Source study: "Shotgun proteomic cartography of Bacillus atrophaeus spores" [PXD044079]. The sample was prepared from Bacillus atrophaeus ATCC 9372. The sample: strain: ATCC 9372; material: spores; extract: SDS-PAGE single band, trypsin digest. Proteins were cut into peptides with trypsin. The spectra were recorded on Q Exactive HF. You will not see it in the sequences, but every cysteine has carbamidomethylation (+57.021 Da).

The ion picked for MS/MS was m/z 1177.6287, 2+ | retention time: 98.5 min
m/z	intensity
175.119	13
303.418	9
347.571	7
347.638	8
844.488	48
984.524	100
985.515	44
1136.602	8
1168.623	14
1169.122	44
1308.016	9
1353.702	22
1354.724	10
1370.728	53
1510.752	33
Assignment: RFQPIQVDQPSVDESVQILR (uncertain)
Explained peaks:
ion	m/z
b8	984.524
y12	1370.728
y7	844.488
parent-NH3++	1169.122
b13	1510.752
y12-NH3	1353.702
parent-H2O++	1168.623
y1	175.119